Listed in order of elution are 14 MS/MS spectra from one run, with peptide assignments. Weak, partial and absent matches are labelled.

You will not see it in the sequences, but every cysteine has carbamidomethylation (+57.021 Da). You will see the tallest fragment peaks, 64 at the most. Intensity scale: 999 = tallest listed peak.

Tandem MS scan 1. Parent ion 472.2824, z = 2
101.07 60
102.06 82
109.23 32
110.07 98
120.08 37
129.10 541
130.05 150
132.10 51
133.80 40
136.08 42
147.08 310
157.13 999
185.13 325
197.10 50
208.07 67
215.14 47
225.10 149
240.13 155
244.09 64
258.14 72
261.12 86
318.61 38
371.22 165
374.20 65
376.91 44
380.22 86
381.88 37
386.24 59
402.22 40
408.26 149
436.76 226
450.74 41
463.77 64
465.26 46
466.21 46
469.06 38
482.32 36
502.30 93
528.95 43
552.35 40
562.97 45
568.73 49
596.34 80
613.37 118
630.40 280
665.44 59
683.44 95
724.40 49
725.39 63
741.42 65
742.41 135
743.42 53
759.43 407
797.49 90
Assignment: unassigned

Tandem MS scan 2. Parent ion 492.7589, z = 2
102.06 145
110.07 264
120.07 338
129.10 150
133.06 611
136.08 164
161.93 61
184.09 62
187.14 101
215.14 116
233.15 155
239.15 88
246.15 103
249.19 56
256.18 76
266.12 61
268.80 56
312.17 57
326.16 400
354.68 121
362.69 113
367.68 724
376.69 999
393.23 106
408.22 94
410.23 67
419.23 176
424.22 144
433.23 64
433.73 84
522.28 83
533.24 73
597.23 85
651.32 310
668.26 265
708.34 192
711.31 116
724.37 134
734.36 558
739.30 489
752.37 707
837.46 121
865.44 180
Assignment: VRHEETLT
How sure: 0.90
Lower-ranked matches: none close
Precursor error: -0.4 ppm | Explained intensity: 61% | From protein: 60S ribosome subunit biogenesis protein NIP7 homolog (NIP7, Q9Y221)
Peak labels: 376.69 b6^2 | 367.68 b6-H2O^2 | 752.37 b6 | 734.36 b6-H2O | 326.16 b5^2 | 120.07 y1 | 651.32 b5 | 110.07 immonium H | 865.44 b7 | 233.15 y2 | 102.06 y1-H2O | 424.22 b7-H2O^2 | 837.46 a7 | 215.14 y2-H2O | 393.23 b3 | 239.15 b2-NH3 | 522.28 b4 | 256.18 b2 | 433.23 b7^2

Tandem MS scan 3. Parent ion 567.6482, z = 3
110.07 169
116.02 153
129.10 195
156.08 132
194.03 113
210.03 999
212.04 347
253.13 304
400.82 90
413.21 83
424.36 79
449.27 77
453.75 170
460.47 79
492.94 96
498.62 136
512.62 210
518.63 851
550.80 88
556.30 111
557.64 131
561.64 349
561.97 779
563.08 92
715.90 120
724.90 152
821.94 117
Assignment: none found

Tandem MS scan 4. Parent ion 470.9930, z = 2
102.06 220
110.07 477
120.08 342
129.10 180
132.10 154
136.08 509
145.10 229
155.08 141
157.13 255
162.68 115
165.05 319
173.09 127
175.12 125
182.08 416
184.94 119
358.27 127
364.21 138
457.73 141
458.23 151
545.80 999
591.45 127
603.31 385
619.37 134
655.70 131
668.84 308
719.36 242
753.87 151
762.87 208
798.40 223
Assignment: unidentified

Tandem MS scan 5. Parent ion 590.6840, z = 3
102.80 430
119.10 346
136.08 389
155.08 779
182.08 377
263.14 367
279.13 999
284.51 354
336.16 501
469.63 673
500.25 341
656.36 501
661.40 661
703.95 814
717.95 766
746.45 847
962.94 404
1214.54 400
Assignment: IRRVISTAKAPGAIGPY
How sure: 0.90
Lower-ranked matches: none close
Precursor error: -0.6 ppm | Explained intensity: 53% | From protein: 2-iminobutanoate/2-iminopropanoate deaminase (RIDA, P52758)
Peak labels: 279.13 y2 | 746.45 b15^2 | 155.08 int. PG | 717.95 b14^2 | 661.40 b13^2 | 336.16 y3 | 136.08 immonium Y | 182.08 y1

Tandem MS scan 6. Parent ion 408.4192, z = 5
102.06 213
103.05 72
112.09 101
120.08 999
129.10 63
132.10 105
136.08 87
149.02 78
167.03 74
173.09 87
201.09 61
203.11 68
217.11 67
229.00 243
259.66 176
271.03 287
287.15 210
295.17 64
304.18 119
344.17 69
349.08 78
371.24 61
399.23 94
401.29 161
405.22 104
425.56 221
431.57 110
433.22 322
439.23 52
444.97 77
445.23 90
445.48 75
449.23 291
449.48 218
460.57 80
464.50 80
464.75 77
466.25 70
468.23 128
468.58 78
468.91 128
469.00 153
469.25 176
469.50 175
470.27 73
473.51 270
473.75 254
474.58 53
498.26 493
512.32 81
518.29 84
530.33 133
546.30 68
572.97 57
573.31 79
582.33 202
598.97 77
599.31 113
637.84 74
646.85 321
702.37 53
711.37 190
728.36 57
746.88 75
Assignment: unknown

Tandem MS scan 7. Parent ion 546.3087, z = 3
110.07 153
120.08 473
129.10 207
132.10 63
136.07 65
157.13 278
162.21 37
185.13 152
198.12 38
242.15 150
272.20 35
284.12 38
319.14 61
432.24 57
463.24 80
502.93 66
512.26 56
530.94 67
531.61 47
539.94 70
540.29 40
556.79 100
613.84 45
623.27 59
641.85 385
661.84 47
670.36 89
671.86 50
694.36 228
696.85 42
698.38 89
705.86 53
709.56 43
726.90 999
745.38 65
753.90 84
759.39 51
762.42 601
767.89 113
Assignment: LAGLGLGPGRGREAAEL
How sure: 0.90
Lower-ranked matches: none close
Precursor error: -0.8 ppm | Explained intensity: 54% | From protein: Carnosine synthase 1 (CARNS1, A5YM72)
Peak labels: 726.90 y15^2 | 762.42 y16^2 | 641.85 y13^2 | 157.13 a2 | 185.13 b2 | 242.15 b3 | 556.79 y11^2 | 670.36 y6-H2O | 745.38 y7 | 132.10 y1

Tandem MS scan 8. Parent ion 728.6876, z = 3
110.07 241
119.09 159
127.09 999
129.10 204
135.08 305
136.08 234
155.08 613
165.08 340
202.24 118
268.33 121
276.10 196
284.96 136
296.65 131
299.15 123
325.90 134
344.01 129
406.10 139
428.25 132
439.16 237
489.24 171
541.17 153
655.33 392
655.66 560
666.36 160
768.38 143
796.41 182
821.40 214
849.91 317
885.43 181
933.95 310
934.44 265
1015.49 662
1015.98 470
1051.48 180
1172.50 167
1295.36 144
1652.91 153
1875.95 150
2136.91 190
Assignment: GPPYAGPGVTHVIVREDPCY
How sure: 0.90
Lower-ranked matches: none close
Precursor error: -2.7 ppm | Explained intensity: 41% | From protein: Pleckstrin homology domain-containing family B member 1 (PLEKHB1, Q9UF11)
Peak labels: 127.09 a2 | 1015.49 y18^2 | 155.08 b2 | 849.91 y15^2 | 110.07 immonium H | 439.16 y3 | 136.08 immonium Y | 821.40 y14^2 | 796.41 b9 | 885.43 y16^2 | 1051.48 y8

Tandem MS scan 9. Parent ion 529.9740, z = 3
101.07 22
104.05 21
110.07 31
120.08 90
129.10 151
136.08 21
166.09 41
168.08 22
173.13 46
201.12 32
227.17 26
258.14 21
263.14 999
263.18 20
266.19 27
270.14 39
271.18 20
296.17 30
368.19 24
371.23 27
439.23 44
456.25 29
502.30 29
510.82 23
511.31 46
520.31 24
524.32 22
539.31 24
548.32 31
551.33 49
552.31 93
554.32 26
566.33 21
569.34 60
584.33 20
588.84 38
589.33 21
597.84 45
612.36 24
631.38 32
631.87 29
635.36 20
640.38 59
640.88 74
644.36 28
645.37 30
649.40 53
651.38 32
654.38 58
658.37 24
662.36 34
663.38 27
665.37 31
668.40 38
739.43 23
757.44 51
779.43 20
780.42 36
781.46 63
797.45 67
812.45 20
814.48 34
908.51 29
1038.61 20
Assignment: QGKAAIVEKLSSLPF
How sure: 0.99
Lower-ranked matches: none close
Precursor error: -1.9 ppm | Explained intensity: 62% | From protein: Nuclear transport factor 2 (NUTF2, P61970)
Peak labels: 263.14 y2 | 552.31 b6-NH3 | 120.08 immonium F | 797.45 b8 | 569.34 b6 | 654.38 b13-H2O^2 | 551.33 b6-H2O | 173.13 int. LS-CO | 597.84 b12-H2O^2 | 439.23 b5-NH3 | 166.09 y1 | 668.40 b7 | 780.42 b8-NH3 | 201.12 int. LS | 651.38 b7-NH3 | 296.17 b3-H2O | 456.25 b5 | 908.51 b9-NH3 | 663.38 y6 | 371.23 int. EKL | 554.32 b11-H2O^2 | 368.19 b4-NH3 | 510.82 b10-H2O^2 | 101.07 a1 | 168.08 b2-H2O | 258.14 int. EK | 779.43 b8-H2O | 271.18 int. KAA

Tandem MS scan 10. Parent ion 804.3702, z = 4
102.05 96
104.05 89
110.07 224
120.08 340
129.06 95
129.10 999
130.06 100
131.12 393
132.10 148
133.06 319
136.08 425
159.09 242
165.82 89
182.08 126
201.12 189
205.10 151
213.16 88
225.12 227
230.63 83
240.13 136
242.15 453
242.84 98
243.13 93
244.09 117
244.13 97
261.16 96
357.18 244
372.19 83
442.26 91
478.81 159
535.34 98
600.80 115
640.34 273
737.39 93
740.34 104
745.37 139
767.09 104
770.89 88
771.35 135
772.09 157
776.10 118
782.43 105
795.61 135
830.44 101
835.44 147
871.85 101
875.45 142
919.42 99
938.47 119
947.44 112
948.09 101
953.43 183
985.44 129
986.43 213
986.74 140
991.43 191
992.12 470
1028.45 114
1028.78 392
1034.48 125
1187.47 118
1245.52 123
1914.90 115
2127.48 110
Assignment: not identified

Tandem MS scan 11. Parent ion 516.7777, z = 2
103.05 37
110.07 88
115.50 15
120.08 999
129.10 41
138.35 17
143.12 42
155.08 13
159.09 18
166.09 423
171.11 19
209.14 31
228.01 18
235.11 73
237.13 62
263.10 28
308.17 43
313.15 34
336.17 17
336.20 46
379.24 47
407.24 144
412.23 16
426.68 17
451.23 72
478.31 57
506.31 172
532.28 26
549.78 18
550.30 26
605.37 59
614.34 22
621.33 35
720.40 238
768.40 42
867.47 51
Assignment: VAVHVVDFF
How sure: 0.95
Lower-ranked matches: none close
Precursor error: -3.1 ppm | Explained intensity: 88%
Peak labels: 120.08 immonium F | 166.09 y1 | 720.40 b7 | 506.31 b5 | 407.24 b4 | 110.07 immonium H | 235.11 int. DF-CO | 451.23 int. HVVD | 237.13 int. VH | 605.37 b6 | 478.31 a5 | 867.47 b8 | 379.24 a4 | 336.20 int. VHV | 308.17 int. AVH | 143.12 a2 | 313.15 y2 | 209.14 int. VH-CO | 263.10 int. DF | 171.11 b2

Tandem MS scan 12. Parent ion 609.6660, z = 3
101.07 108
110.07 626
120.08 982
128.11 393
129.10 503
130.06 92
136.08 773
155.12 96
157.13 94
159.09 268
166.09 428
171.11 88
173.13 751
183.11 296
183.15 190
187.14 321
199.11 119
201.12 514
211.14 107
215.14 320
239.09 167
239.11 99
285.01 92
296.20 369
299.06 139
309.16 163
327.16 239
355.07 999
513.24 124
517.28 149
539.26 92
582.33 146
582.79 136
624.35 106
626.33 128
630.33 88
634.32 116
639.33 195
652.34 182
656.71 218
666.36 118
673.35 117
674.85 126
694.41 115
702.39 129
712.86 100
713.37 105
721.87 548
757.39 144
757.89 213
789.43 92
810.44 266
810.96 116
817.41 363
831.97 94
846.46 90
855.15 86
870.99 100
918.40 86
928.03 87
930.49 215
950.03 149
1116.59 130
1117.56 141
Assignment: VTLAPTQWLDGKHTIF
How sure: 0.99
Lower-ranked matches: none close
Precursor error: +1.9 ppm | Explained intensity: 55% | From protein: Peptidyl-prolyl cis-trans isomerase-like 1 (PPIL1, Q9Y3C6)
Peak labels: 120.08 immonium F | 173.13 a2 | 110.07 immonium H | 721.87 y12^2 | 201.12 b2 | 166.09 y1 | 296.20 b3-H2O | 817.41 y7 | 187.14 int. TL-CO | 215.14 int. TL | 183.11 b2-H2O | 159.09 immonium W | 327.16 int. PTQ | 930.49 y8 | 757.89 y13^2 M+1 | 309.16 int. PTQ-H2O | 517.28 y4 | 757.39 y13^2 | 1116.59 y9 | 702.39 y6 | 626.33 int. PTQWL | 513.24 int. PTQW | 199.11 int. PT | 673.35 y11^2 | 101.07 immonium Q | 713.37 y12-NH3^2 | 712.86 y12-H2O^2 | 239.11 int. HT | 171.11 int. PT-CO

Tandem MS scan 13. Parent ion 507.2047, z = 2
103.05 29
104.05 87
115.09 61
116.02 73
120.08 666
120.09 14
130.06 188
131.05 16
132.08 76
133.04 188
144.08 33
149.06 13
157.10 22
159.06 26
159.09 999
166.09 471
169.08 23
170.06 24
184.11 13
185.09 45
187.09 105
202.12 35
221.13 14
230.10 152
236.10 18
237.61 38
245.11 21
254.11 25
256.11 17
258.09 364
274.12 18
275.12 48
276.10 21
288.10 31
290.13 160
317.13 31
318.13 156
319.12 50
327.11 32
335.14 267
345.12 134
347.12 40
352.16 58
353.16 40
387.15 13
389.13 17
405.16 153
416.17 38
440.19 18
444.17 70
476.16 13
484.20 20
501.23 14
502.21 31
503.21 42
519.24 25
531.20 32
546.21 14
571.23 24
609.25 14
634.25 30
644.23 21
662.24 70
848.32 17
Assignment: MWSPCWF
How sure: 0.85
Lower-ranked matches: none close
Precursor error: +1.3 ppm | Explained intensity: 74% | From protein: Pleckstrin homology domain-containing family B member 1 (PLEKHB1, Q9UF11)
Peak labels: 159.09 immonium W | 120.08 immonium F | 166.09 y1 | 258.09 int. PC | 133.04 immonium C(cam) | 290.13 a2 | 318.13 b2 | 405.16 b3 | 230.10 int. PC-CO | 345.12 int. SPC | 104.05 immonium M | 444.17 int. PCW | 662.24 b5 | 352.16 y2 | 319.12 int. CW-CO | 185.09 int. SP | 347.12 int. CW | 531.20 int. WSPC | 327.11 int. SPC-H2O | 502.21 b4 | 634.25 a5 | 157.10 int. SP-CO | 644.23 b5-H2O | 484.20 b4-H2O | 274.12 int. WS | 848.32 b6 | 256.11 int. WS-H2O | 609.25 y4 | 387.15 b3-H2O

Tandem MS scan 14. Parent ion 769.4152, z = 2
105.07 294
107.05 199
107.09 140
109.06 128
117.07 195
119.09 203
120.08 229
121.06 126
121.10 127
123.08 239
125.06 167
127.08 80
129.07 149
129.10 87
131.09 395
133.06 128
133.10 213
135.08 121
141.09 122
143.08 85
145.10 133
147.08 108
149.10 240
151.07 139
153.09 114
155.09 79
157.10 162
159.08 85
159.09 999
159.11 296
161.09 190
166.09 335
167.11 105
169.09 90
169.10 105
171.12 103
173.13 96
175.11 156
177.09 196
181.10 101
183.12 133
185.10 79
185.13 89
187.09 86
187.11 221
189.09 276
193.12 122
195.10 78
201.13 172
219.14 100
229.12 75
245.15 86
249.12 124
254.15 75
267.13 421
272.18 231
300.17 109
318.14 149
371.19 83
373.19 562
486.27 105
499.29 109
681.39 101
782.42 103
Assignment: SVWIGGSILASLSTF
How sure: 0.90
Lower-ranked matches: none close
Precursor error: -1.9 ppm | Explained intensity: 31%
Peak labels: 159.09 immonium W | 373.19 b3 | 267.13 y2 | 166.09 y1 | 159.11 a2 | 120.08 immonium F | 187.11 b2 | 249.12 y2-H2O | 486.27 b4 | 782.42 b8-H2O

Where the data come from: The analysed material came from Homo sapiens. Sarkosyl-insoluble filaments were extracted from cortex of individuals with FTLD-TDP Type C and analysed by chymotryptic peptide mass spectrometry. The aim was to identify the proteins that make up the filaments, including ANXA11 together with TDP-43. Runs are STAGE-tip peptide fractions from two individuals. Recorded for this sample: material: prefrontal cortex, sarkosyl-insoluble filament extract; clinical group: FTLD-TDP type C; extract: sarkosyl-insoluble, chymotrypsin digest; fraction: 5. Peptides were produced with chymotrypsin as the protease. The instrument in this experiment was Q Exactive Plus; ions were fragmented by HCD.